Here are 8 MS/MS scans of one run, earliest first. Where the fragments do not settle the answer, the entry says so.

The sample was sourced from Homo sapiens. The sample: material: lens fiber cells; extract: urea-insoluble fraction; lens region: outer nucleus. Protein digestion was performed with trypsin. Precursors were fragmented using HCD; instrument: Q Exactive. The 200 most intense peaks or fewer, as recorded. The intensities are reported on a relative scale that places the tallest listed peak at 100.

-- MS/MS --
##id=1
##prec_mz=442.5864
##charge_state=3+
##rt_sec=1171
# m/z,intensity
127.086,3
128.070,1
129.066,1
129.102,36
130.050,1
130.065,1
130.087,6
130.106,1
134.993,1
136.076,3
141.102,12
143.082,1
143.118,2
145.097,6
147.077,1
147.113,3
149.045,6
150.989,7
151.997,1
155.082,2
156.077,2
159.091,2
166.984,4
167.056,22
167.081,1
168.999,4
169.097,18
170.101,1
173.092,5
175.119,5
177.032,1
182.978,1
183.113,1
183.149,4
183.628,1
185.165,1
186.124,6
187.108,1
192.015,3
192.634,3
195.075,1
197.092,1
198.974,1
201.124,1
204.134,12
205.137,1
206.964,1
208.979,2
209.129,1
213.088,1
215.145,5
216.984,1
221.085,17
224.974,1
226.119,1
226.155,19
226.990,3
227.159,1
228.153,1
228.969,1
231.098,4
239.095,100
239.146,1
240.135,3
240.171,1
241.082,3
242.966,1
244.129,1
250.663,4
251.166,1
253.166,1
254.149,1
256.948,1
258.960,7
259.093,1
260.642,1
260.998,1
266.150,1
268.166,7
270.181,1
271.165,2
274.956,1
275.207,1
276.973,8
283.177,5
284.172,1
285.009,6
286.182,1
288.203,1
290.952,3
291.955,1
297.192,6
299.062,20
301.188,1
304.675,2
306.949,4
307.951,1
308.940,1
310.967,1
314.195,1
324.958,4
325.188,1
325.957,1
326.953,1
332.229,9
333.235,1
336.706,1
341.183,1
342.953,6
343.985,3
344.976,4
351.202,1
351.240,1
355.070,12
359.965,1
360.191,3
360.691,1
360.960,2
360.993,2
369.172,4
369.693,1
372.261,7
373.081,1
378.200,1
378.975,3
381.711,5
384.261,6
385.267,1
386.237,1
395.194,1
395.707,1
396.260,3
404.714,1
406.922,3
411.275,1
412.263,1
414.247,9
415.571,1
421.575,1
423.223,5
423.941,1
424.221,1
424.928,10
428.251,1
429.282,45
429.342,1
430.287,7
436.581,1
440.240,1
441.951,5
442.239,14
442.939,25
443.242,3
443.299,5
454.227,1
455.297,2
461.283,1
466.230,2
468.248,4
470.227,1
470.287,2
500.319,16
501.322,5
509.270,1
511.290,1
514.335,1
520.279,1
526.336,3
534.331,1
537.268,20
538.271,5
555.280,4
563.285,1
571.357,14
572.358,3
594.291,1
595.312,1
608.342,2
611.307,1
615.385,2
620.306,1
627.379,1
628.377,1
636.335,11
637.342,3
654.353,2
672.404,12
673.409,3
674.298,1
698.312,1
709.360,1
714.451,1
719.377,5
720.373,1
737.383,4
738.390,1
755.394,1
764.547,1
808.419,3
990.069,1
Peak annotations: 129.102 [y(1)-H2O], 130.087 [y(1)-NH3], 147.113 [y(1)], 215.145 [y(3)(2+)], 226.119 [internal TAA-H2O], 231.098 [a(2)], 240.135 [internal AAP], 241.082 [b(2)-H2O], 244.129 [internal TAA], 250.663 [y(4)(2+)], 251.166 [y(4)(2+) M+1], 259.093 [b(2)], 268.166 [internal PAV], 286.182 [y(5)(2+)], 297.192 [internal KPA], 332.229 [y(2)], 333.235 [y(2) M+1], 336.706 [y(6)(2+)], 341.183 [internal TAAP], 378.200 [b(7)(2+)], 386.237 [y(7)(2+)], 396.260 [internal KPAV], 404.714 [b(8)-H2O(2+)], 429.282 [y(3)], 430.287 [y(3) M+1], 436.581 [parent-H2O(3+)], 461.283 [y(9)-H2O(2+)], 466.230 [b(4)-H2O], 470.287 [y(9)(2+)], 500.319 [y(4)], 501.322 [y(4) M+1], 511.290 [internal PAVTAA], 534.331 [y(10)(2+)], 537.268 [b(5)-H2O], 538.271 [b(5)-H2O M+1], 555.280 [b(5)], 571.357 [y(5)], 572.358 [y(5) M+1], 636.335 [b(6)-H2O], 637.342 [b(6)-H2O M+1], 654.353 [b(6)], 672.404 [y(6)], 673.409 [y(6) M+1], 737.383 [b(7)-H2O], 738.390 [b(7)-H2O M+1], 755.394 [b(7)], 808.419 [b(8)-H2O]
Shortlist:
1. EEKPAVTAAPK(cam)K (0.70)
2. another sequence or form (0.30)

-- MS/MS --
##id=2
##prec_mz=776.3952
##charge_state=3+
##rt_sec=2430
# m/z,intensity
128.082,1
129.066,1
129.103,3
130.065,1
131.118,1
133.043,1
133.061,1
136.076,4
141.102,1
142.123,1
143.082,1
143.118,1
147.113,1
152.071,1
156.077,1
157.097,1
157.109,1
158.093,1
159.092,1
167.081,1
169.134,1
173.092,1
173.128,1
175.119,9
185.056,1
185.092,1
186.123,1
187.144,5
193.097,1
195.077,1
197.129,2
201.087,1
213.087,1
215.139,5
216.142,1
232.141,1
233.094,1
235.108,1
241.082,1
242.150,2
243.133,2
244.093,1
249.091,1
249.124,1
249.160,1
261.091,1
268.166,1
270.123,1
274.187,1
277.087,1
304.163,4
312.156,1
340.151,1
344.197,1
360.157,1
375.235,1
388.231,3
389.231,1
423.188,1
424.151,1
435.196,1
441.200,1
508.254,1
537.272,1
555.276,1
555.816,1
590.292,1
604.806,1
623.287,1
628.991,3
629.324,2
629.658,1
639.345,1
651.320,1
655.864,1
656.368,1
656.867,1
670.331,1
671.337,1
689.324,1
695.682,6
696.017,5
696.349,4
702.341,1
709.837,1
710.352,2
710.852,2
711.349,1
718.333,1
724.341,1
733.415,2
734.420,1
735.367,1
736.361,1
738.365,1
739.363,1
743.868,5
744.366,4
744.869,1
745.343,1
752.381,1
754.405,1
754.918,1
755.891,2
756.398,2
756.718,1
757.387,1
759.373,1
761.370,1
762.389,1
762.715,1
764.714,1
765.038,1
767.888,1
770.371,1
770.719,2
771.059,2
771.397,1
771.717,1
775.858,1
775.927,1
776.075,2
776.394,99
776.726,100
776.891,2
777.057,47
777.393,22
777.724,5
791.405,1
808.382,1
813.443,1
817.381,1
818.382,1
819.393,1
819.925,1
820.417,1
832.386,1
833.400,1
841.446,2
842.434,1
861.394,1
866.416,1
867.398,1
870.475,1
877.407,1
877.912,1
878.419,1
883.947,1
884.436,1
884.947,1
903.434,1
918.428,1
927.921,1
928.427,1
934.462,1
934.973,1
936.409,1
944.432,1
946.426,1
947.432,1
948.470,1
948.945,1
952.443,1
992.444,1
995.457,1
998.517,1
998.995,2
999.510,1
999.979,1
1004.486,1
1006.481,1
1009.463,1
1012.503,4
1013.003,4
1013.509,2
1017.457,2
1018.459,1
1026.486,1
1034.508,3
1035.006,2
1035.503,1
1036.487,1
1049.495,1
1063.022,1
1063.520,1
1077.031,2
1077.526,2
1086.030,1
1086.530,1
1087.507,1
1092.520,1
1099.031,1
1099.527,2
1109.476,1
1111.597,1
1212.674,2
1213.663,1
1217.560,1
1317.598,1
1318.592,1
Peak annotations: 157.109 [y(1)-H2O], 158.093 [y(1)-NH3], 175.119 [y(1)], 215.139 [a(2)], 216.142 [a(2) M+1], 243.133 [b(2)], 304.163 [y(2)], 555.816 [b(9)(2+)], 655.864 [b(11)(2+)], 656.368 [b(11)(2+) M+1], 656.867 [b(11)(2+) M+2], 689.324 [y(5)], 695.682 [y(17)(3+)], 696.017 [y(17)(3+) M+1], 696.349 [y(17)(3+) M+2], 735.367 [y(12)-NH3(2+)], 743.868 [y(12)(2+)], 744.366 [y(12)(2+) M+1], 744.869 [y(12)(2+) M+2], 755.891 [b(13)(2+)], 756.398 [b(13)(2+) M+1], 770.719 [parent-NH3(3+)], 771.059 [parent-NH3(3+) M+1], 771.397 [parent-NH3(3+) M+2], 776.394 [parent(3+)], 776.726 [parent(3+) M+1], 777.057 [parent(3+) M+2], 777.393 [parent(3+) M+3], 808.382 [y(13)(2+)], 813.443 [a(7)], 817.381 [y(6)], 818.382 [y(6) M+1], 819.925 [b(14)(2+)], 841.446 [b(7)], 883.947 [b(15)(2+)], 928.427 [y(7)-H2O], 934.462 [y(15)-NH3(2+)], 946.426 [y(7)], 947.432 [y(7) M+1], 998.995 [y(16)-NH3(2+)], 1012.503 [b(17)(2+)], 1013.003 [b(17)(2+) M+1], 1013.509 [b(17)(2+) M+2], 1017.457 [y(8)], 1018.459 [y(8) M+1], 1034.508 [y(17)-NH3(2+)], 1035.006 [y(17)-NH3(2+) M+1], 1035.503 [y(17)-NH3(2+) M+2], 1077.031 [b(18)(2+)], 1077.526 [b(18)(2+) M+1], 1099.031 [y(18)-NH3(2+)], 1099.527 [y(18)-NH3(2+) M+1], 1217.560 [y(10)]
Shortlist:
1. LEAELREIRAEAEQQQQ(deam)ER (0.50)
2. LEAELREIRAEAEQQQ(deam)QER (0.25)
3. LEAELREIRAEAEQQ(deam)QQER (0.20)
Same sequence; the site is what is uncertain.

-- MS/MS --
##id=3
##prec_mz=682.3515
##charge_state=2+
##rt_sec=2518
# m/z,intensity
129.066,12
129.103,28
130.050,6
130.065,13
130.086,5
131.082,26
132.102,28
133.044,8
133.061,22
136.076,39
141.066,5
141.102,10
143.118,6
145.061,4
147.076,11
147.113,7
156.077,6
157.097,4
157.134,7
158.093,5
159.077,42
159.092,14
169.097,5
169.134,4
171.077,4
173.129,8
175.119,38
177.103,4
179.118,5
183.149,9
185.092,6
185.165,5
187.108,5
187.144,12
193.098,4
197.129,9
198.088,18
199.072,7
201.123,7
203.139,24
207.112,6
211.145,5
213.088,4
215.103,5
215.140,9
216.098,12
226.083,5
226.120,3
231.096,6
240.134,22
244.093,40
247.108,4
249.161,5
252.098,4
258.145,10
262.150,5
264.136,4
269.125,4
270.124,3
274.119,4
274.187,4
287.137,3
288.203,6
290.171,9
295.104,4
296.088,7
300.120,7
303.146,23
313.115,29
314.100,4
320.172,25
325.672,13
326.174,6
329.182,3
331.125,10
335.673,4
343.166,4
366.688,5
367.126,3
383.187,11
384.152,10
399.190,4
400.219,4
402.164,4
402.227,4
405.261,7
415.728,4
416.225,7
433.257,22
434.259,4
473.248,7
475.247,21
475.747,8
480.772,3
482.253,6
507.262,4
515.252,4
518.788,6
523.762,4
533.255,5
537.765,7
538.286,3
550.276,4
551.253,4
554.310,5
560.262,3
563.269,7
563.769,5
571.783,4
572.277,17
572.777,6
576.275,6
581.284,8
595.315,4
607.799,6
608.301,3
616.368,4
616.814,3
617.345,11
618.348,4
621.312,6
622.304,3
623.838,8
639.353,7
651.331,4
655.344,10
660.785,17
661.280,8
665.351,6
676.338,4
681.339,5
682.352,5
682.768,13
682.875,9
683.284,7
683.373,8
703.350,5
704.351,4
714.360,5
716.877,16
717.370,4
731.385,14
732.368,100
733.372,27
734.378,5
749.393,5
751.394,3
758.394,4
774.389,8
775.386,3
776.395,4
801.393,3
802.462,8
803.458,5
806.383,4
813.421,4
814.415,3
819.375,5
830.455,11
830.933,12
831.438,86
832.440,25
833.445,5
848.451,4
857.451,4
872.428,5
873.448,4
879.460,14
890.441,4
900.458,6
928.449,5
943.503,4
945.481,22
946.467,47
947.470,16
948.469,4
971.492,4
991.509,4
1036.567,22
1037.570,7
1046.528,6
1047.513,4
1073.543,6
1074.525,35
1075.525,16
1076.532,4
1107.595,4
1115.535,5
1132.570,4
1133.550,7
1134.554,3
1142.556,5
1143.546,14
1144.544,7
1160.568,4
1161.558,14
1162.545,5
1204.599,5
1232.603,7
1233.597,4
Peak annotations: 132.102 [y(1)], 203.139 [y(2)], 240.134 [b(2)-H2O], 258.145 [b(2)], 290.171 [y(3)], 537.765 [b(10)(2+)], 572.277 [b(11)-H2O(2+)], 572.777 [b(11)-H2O(2+) M+1], 581.284 [b(11)(2+)], 607.799 [b(12)-H2O(2+)], 608.301 [b(12)-H2O(2+) M+1], 682.352 [parent(2+)], 703.350 [b(6)], 704.351 [b(6) M+1], 873.448 [b(8)], 1046.528 [a(10)], 1074.525 [b(10)], 1075.525 [b(10) M+1], 1076.532 [b(10) M+2], 1143.546 [b(11)-H2O], 1144.544 [b(11)-H2O M+1], 1161.558 [b(11)], 1204.599 [a(12)], 1232.603 [b(12)], 1233.597 [b(12) M+1]
Shortlist:
1. EKSQMVGISNSAL (0.35)
2. another sequence or form (0.65)

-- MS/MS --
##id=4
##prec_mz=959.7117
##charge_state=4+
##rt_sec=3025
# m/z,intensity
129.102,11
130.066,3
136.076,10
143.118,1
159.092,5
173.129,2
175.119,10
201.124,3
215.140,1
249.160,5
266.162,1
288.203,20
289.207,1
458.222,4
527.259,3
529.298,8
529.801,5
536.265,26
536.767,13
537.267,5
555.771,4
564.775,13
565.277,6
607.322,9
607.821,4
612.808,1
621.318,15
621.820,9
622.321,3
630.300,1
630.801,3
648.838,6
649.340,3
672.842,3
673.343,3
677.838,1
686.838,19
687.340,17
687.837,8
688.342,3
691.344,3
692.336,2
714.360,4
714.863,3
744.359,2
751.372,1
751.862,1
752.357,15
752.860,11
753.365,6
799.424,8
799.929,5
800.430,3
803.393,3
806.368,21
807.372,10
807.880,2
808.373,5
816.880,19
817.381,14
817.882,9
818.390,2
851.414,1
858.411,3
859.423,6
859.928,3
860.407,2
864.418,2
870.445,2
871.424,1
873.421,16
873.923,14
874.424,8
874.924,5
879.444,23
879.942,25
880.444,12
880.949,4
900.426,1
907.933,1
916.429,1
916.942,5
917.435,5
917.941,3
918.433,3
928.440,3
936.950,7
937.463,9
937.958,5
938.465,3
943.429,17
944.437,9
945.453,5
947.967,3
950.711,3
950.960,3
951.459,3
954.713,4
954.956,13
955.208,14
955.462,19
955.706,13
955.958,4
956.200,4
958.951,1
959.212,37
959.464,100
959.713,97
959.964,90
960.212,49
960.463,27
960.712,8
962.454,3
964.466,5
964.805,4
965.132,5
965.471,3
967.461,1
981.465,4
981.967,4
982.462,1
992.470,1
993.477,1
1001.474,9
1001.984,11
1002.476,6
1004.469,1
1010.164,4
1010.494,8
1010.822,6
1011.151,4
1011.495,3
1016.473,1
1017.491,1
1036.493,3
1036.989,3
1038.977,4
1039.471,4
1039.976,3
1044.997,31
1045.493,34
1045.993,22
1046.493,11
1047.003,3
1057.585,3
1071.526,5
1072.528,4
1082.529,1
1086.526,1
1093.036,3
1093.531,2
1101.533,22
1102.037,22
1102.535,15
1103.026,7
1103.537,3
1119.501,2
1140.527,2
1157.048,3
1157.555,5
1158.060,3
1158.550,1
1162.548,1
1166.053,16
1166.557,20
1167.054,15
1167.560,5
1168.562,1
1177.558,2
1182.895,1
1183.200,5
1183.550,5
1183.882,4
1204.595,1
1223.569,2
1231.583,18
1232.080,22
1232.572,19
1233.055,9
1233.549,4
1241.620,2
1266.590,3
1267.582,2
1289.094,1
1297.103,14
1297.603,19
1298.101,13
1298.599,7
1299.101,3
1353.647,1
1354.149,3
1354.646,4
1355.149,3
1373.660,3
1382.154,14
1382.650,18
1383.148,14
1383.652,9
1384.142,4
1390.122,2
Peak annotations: none
Shortlist: no peptide assigned

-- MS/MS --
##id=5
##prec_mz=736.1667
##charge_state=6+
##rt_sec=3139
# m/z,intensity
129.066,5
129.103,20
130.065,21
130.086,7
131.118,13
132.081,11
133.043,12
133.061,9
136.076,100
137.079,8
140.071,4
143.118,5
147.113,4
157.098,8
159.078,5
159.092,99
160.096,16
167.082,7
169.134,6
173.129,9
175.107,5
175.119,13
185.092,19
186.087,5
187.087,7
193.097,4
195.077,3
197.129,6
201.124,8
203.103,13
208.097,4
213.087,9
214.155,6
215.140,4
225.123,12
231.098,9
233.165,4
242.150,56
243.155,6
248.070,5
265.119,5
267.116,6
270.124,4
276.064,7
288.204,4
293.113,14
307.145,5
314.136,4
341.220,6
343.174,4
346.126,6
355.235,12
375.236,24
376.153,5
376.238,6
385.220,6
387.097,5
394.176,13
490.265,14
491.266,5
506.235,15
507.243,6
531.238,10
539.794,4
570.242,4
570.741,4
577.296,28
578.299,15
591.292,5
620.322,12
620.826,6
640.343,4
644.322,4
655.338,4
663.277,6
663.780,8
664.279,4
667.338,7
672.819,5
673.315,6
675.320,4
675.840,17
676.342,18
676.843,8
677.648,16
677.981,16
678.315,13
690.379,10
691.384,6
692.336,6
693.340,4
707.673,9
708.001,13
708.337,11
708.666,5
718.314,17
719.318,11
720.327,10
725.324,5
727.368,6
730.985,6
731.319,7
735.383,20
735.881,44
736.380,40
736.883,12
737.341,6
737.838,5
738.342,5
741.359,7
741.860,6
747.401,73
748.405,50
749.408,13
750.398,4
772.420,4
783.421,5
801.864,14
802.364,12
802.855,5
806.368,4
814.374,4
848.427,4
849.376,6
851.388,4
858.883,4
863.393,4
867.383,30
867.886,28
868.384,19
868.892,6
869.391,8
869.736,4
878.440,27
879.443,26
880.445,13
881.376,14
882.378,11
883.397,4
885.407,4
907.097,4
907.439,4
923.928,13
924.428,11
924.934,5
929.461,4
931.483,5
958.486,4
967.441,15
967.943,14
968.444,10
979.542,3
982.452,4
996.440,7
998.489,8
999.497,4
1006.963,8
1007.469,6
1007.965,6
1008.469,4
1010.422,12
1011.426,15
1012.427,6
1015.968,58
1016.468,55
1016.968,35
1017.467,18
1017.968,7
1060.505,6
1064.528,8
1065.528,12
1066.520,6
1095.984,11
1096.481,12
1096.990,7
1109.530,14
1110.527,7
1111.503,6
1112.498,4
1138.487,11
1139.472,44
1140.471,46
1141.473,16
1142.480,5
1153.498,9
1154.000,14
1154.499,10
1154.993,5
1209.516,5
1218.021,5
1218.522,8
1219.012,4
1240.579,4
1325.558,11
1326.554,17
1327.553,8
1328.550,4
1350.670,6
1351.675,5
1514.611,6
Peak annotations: 129.103 [y(1)-H2O], 130.086 [y(1)-NH3], 133.043 [immonium C(cam)], 136.076 [immonium Y], 137.079 [immonium Y M+1], 147.113 [y(1)], 214.155 [a(2)], 225.123 [b(2)-NH3], 242.150 [b(2)], 243.155 [b(2) M+1], 307.145 [y(2)], 346.126 [internal TED], 355.235 [b(3)], 394.176 [y(3)], 531.238 [y(4)], 644.322 [y(5)], 672.819 [y(10)(2+)], 673.315 [y(10)(2+) M+1], 675.840 [b(12)(2+)], 676.342 [b(12)(2+) M+1], 676.843 [b(12)(2+) M+2], 677.648 [y(16)(3+)], 677.981 [y(16)(3+) M+1], 678.315 [y(16)(3+) M+2], 730.985 [y(17)(3+)], 731.319 [y(17)(3+) M+1], 741.359 [b(13)(2+)], 741.860 [b(13)(2+) M+1], 801.864 [y(12)(2+)], 802.364 [y(12)(2+) M+1], 814.374 [b(14)-NH3(2+)], 867.383 [y(13)(2+)], 867.886 [y(13)(2+) M+1], 868.384 [y(13)(2+) M+2], 868.892 [y(13)(2+) M+3], 923.928 [y(14)(2+)], 924.428 [y(14)(2+) M+1], 924.934 [y(14)(2+) M+2], 929.461 [y(7)], 931.483 [b(8)], 967.441 [y(15)(2+)], 967.943 [y(15)(2+) M+1], 968.444 [y(15)(2+) M+2], 1006.963 [y(16)-H2O(2+)], 1007.469 [y(16)-H2O(2+) M+1], 1007.965 [y(16)-H2O(2+) M+2], 1008.469 [y(16)-H2O(2+) M+3], 1015.968 [y(16)(2+)], 1016.468 [y(16)(2+) M+1], 1016.968 [y(16)(2+) M+2], 1017.467 [y(16)(2+) M+3], 1060.505 [y(8)], 1095.984 [y(17)(2+)], 1096.481 [y(17)(2+) M+1], 1096.990 [y(17)(2+) M+2], 1153.498 [y(18)(2+)], 1154.000 [y(18)(2+) M+1], 1154.499 [y(18)(2+) M+2], 1154.993 [y(18)(2+) M+3], 1209.516 [y(19)-NH3(2+)], 1218.021 [y(19)(2+)], 1218.522 [y(19)(2+) M+1], 1350.670 [b(12)], 1351.675 [b(12) M+1]
Shortlist:
1. IQIFEKGDFSGQMYETTEDC(cam)PSIMEQ(deam)FHMREIHSC(cam)K with an M+2 precursor (0.90)

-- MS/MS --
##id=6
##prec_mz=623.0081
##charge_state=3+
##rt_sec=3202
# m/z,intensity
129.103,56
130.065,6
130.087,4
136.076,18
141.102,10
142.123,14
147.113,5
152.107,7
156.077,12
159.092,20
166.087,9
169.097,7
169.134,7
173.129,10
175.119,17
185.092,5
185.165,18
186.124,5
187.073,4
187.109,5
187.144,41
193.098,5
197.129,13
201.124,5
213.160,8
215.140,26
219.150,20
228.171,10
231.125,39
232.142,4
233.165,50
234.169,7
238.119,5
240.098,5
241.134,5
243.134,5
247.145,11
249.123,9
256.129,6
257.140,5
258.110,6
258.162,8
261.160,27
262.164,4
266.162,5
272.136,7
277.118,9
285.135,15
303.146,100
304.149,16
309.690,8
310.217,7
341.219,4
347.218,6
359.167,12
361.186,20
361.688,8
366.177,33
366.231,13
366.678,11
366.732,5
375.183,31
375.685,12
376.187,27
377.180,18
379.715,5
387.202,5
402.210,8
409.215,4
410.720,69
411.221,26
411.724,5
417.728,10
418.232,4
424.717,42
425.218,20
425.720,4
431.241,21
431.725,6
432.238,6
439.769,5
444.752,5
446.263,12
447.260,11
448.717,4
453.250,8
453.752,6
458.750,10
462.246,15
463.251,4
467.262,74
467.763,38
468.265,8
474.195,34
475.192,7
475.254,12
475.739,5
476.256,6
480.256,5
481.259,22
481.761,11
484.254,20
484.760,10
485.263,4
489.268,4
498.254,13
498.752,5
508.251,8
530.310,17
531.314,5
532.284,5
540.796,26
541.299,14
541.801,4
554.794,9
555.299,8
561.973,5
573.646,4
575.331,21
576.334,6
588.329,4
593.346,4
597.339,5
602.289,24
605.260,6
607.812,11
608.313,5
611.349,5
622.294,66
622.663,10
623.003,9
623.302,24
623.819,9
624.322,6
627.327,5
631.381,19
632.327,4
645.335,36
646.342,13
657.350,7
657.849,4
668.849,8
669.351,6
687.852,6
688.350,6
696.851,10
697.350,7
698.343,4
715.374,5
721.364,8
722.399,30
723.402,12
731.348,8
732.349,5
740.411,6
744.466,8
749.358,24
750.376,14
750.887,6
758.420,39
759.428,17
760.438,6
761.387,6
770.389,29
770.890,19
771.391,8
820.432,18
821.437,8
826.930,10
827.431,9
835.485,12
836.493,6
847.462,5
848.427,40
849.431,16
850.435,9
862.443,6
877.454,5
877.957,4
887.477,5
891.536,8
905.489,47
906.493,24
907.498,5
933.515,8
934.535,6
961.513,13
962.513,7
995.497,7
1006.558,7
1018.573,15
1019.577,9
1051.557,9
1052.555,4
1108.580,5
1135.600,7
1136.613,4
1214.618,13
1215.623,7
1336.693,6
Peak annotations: none
Shortlist: unassigned

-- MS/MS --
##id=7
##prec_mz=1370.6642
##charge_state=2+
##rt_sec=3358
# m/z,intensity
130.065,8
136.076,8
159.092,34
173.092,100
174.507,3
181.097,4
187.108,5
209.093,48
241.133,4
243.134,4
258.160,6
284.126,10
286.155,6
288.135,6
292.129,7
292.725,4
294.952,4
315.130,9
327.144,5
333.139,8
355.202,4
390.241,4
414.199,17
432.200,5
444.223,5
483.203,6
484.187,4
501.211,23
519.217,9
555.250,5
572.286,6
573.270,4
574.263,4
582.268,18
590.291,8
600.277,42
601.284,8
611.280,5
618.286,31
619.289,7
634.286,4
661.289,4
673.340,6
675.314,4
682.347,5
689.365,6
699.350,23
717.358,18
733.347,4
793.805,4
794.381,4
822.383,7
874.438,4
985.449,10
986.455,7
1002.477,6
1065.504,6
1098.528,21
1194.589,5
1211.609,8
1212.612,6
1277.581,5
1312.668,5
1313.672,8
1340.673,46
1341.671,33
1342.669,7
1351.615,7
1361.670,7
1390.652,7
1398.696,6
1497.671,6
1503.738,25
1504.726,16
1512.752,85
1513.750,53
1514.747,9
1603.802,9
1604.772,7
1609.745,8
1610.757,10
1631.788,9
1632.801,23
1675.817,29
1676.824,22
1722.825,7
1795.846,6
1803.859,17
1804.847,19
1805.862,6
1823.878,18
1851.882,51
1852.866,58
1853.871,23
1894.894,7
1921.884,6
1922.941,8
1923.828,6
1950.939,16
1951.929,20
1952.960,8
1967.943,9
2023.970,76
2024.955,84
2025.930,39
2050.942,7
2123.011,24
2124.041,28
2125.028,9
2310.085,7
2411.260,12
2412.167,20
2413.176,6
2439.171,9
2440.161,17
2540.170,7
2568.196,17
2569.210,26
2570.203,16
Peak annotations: 136.076 [immonium Y], 159.092 [immonium W], 173.092 [y(2)], 187.108 [b(2)], 243.134 [internal LE], 258.160 [internal WV-CO], 284.126 [y(3)-H2O], 286.155 [internal WV], 288.135 [internal TW], 292.129 [internal YQ], 333.139 [internal SSGT], 390.241 [internal YLL], 414.199 [b(5)-H2O], 444.223 [internal GTWV], 590.291 [a(6)], 600.277 [b(6)-H2O], 601.284 [b(6)-H2O M+1], 618.286 [b(6)], 619.289 [b(6) M+1], 689.365 [a(7)], 699.350 [b(7)-H2O], 717.358 [b(7)], 1065.504 [b(10)], 1277.581 [y(22)(2+)], 1340.673 [y(11)-H2O], 1341.671 [y(11)-H2O M+1], 1342.669 [y(11)-H2O M+2], 1361.670 [parent-H2O(2+)], 1398.696 [y(12)-NH3], 1512.752 [y(13)], 1513.750 [y(13) M+1], 1514.747 [y(13) M+2], 1675.817 [y(14)], 1676.824 [y(14) M+1], 1803.859 [y(15)], 1921.884 [b(17)], 2023.970 [y(17)], 2123.011 [y(18)], 2439.171 [b(21)], 2440.161 [b(21) M+1], 2568.196 [b(22)], 2569.210 [b(22) M+1], 2570.203 [b(22) M+2]
Shortlist:
1. VSSGTWVGYQYPGYRGYQYLLEPG (0.90)

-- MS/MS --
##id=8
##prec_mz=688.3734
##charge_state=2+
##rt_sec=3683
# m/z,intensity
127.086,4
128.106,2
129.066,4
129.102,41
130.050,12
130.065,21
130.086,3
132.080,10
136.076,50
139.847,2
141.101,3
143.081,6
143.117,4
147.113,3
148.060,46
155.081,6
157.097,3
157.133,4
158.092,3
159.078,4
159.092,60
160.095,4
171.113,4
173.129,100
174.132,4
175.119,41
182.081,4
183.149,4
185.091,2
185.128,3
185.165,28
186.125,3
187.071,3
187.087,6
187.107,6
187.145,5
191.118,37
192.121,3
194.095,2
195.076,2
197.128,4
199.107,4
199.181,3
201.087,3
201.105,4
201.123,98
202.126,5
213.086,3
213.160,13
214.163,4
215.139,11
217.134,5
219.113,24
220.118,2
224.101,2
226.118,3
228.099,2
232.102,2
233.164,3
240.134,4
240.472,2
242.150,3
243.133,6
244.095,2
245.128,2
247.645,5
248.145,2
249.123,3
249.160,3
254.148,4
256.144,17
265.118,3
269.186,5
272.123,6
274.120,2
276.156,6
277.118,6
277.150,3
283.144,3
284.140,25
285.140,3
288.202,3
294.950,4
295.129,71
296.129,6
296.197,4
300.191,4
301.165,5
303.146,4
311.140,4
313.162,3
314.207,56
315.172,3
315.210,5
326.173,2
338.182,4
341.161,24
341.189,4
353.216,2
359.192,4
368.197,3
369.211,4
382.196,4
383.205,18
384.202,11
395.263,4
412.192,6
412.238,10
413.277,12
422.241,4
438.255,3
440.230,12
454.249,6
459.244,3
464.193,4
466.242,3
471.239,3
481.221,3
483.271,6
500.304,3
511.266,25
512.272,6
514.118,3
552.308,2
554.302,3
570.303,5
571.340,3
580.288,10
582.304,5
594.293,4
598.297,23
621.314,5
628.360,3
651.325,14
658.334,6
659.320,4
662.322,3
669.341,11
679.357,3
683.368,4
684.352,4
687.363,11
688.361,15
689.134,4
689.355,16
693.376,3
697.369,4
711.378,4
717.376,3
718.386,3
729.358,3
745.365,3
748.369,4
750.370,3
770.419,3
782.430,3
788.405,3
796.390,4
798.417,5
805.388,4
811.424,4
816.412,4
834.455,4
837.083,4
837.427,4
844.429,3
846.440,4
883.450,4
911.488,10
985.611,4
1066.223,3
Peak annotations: 127.086 [internal GP-CO], 129.066 [internal AG], 130.050 [y(1)-H2O], 143.117 [internal VA-CO], 148.060 [y(1)], 155.081 [internal GP], 159.078 [internal SA], 159.092 [immonium W], 160.095 [immonium W M+1], 171.113 [internal VA], 173.129 [a(2)], 174.132 [a(2) M+1], 185.165 [internal IV-CO], 187.107 [internal VS], 191.118 [internal AF-CO], 192.121 [internal AF-CO M+1], 201.123 [b(2)], 202.126 [b(2) M+1], 213.160 [internal IV], 214.163 [internal IV M+1], 219.113 [internal AF], 220.118 [internal AF M+1], 226.118 [internal AGP], 256.144 [internal PW-CO], 277.118 [y(2)-H2O], 284.140 [internal PW], 295.129 [y(2)], 296.129 [y(2) M+1], 296.197 [b(3)-H2O], 300.191 [internal IVS], 314.207 [b(3)], 315.210 [b(3) M+1], 341.161 [internal GPW], 383.205 [internal PWV], 395.263 [b(4)-H2O], 413.277 [b(4)], 440.230 [internal GPWV], 500.304 [b(5)], 571.340 [b(6)], 679.357 [parent-H2O(2+)], 748.369 [y(6)], 805.388 [y(7)]
Shortlist:
1. SIIVSAGPWVAFE (0.99)